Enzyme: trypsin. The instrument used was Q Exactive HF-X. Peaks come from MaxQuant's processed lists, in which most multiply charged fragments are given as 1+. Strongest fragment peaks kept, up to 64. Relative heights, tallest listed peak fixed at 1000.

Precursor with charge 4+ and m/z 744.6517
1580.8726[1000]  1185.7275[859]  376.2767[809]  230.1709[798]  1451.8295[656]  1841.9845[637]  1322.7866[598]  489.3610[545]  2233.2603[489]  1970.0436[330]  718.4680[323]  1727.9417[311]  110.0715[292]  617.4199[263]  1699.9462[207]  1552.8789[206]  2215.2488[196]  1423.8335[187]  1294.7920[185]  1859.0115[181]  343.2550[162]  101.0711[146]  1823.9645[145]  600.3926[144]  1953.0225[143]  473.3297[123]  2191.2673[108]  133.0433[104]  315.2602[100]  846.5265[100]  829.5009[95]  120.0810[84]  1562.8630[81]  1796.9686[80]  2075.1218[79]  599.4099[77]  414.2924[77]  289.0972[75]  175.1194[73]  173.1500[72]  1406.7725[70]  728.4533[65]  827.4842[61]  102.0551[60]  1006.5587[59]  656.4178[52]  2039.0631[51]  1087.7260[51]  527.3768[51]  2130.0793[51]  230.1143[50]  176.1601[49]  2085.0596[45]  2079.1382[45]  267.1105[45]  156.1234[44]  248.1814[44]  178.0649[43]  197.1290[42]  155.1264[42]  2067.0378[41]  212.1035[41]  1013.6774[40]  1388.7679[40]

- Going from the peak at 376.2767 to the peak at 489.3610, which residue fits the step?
  The spacing comes out at 113.0843. That corresponds to leucine or isoleucine (L/I), residue mass 113.0841.

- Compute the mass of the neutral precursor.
  2974.578 Da, found by subtracting 1.00728 from the m/z and multiplying the difference by 4.

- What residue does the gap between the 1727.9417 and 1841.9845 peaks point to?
  Here the gap is 114.0428, a match for asparagine (N) with its residue mass of 114.0429.

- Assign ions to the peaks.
  y1 +K[+229.1629] (376.2767), y2 +L (489.3610), y3 +Q (617.4199), y4 +T (718.4680), y5 +Q (846.5265), y6 +C[+57.0215] (1006.5587), b1 +[+229.1629]-I (343.2550), b2 +A (414.2924), b3 +L (527.3768), b4 +E (656.4178), b5 +K[+229.1629] (1013.6774), b7 +GD (1185.7275), b8 +H (1322.7866), b9 +E (1451.8295), b10 +E (1580.8726), b11 +F (1727.9417), b12 +N (1841.9845), b13 +Q (1970.0436), b14 +C[+57.0215] (2130.0793), y3-H2O (599.4099), y3-NH3 (600.3926), y5-NH3 (829.5009), b10-H2O (1562.8630), b12-H2O (1823.9645), b13-NH3 (1953.0225), a1 (315.2602), a8 (1294.7920), a9 (1423.8335), a10 (1552.8789), a11 (1699.9462), QT-H2O internal (212.1035), QT internal (230.1143), HE internal (267.1105), QC[+57.0215] internal (289.0972), imm Q (101.0711), imm E (102.0551), imm H (110.0715), imm F (120.0810), imm C(cam) (133.0433), intact tag (230.1709)

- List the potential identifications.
  - [+229.1629]-IALEK[+229.1629]GDHEEFNQC[+57.0215]QTQLK[+229.1629]	secure, 99%

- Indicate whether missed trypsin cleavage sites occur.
  No cut occurred after K5, so the count is 1.